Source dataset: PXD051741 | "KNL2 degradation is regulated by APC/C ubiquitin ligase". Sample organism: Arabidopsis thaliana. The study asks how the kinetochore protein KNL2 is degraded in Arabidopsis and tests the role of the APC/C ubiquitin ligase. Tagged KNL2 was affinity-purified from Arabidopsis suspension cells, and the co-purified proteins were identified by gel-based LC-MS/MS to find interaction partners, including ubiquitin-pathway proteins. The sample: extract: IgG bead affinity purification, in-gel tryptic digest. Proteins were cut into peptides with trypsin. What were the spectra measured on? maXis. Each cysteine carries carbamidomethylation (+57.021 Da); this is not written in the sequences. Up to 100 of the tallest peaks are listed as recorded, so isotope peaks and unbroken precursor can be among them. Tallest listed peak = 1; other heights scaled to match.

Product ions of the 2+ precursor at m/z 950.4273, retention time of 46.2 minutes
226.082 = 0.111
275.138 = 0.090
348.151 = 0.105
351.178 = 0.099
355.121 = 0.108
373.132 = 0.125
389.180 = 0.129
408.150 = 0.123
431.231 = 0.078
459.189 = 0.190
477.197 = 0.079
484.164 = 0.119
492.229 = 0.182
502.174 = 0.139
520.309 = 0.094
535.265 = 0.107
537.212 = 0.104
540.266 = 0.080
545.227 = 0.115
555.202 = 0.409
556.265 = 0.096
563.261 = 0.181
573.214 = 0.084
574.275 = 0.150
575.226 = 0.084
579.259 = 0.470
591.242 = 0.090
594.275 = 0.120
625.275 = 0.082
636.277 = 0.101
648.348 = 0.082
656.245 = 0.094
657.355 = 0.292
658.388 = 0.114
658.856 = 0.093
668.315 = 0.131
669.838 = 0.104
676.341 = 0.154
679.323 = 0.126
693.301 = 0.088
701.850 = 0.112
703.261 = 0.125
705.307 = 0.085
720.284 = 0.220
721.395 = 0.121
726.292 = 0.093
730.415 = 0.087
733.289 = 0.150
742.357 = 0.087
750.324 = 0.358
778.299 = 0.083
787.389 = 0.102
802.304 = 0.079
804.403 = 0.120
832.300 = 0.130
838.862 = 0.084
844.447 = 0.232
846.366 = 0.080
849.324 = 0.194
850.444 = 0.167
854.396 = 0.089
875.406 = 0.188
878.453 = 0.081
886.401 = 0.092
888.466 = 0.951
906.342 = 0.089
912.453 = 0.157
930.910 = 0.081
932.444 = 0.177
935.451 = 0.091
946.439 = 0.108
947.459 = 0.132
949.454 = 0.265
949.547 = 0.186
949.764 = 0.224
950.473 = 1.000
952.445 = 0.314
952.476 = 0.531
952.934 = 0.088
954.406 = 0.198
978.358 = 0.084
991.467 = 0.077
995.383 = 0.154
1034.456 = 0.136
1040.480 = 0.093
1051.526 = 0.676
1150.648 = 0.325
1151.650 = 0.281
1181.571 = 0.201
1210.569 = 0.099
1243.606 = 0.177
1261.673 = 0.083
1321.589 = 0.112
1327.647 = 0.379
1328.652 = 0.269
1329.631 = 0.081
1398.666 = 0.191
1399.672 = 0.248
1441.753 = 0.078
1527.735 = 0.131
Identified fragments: 492.229 y4, 579.259 y5 +S, 888.466 y8 +PLV, 1051.526 y9 +Y, 1327.647 y11 +FE, 1398.666 y12 +A, 1527.735 y13 +E, 373.132 b3 +ENE, 502.174 b4 +E, 573.214 b5 +A, 720.284 b6 +F, 849.324 b7 +E, 1321.589 b11, 226.082 b2-H2O, 355.121 b3-H2O, 484.164 b4-H2O, 555.202 b5-H2O, 703.261 b6-NH3, 832.300 b7-NH3, 477.197 internal EEAF, 1328.652 y11 M+1, 1399.672 y12 M+1
Peptide candidates: {"ENEEAFEYPLVSSEEK": "99%"}
Theoretical neutral mass: 1898.8422 Da
Precursor mass error: -1.1 ppm
Intensity explained: 32%
Bond coverage: 8 of 15
Order not shown by the fragments: E1-E3, P9-V11, S13-K16